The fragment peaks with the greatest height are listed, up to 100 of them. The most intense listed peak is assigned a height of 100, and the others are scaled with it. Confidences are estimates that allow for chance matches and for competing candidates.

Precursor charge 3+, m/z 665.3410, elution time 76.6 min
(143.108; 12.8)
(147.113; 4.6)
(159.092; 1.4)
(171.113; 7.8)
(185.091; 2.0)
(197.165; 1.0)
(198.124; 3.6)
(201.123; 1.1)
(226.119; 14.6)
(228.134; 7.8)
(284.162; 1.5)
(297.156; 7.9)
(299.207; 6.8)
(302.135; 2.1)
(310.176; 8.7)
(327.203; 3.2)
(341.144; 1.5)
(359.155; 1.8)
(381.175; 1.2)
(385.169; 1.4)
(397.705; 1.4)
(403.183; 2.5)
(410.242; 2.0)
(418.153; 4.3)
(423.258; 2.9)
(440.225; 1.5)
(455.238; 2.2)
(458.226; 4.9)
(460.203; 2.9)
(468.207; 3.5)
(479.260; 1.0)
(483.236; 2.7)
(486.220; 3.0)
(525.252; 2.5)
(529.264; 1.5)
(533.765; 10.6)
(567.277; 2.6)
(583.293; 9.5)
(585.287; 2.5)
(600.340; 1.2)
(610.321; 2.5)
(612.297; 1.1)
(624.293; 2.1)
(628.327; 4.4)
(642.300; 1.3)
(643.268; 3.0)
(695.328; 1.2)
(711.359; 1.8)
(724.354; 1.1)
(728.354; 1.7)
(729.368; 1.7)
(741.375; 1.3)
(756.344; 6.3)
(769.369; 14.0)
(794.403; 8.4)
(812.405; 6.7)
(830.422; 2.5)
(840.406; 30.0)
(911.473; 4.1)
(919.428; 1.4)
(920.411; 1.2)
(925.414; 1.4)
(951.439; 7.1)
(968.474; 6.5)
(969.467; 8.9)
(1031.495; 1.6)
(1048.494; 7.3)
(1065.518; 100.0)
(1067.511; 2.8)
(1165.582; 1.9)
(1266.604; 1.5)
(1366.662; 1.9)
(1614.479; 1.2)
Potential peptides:
1. GLGVSDVTTVPQAWC[Carbamidomethyl]LYK (high)
Mods: carbamidomethylation on C15
Monoisotopic mass: 1992.9979 Da
Error: +1.6 ppm
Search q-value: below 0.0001
Protein: Gylcosyl hydrolase 115 C-terminal domain-containing protein (SMACR_06373, A0A8S8ZMS3)
Protein's organism: Sordaria macrospora
Precursor neutral mass: 1993.001 Da
Order taken from the database: G1-L2, S5-D6
Assignments: 147.113: y1; 159.092: imm W; 171.113: b2; 198.124: int PQ-28; 201.123: int VT; 226.119: int PQ; 228.134: b3; 297.156: int PQA; 299.207: a4; 302.135: int VSD; 310.176: y2; 327.203: b4; 359.155: int GVSD; 403.183: int SDVT; 418.153: int AWC[Carbamidomethyl]; 423.258: y3; 460.203: int WC[Carbamidomethyl]L; 483.236: int PQAW; 529.264: b6; 583.293: y4; 610.321: b7-18; 628.327: b7; 643.268: int PQAWC[Carbamidomethyl]; 711.359: b8-18; 729.368: b8; 756.344: int PQAWC[Carbamidomethyl]L; 769.369: y5; 812.405: b9-18; 830.422: b9; 840.406: y6; 911.473: b10-18; 951.439: y7-17; 968.474: y7; 1048.494: y8-17; 1065.518: y8; 1366.662: y11

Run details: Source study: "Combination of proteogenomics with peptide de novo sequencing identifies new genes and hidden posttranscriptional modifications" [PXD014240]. Taxon: Sordaria macrospora. Recorded for this sample: strain: R19027 (wild type); genotype: wild type; genome: PRJNA391581; material: mycelium; time: 7 days; medium: BMM liquid medium; method: trypsin digestion, pH 8. Proteins were cut into peptides with trypsin.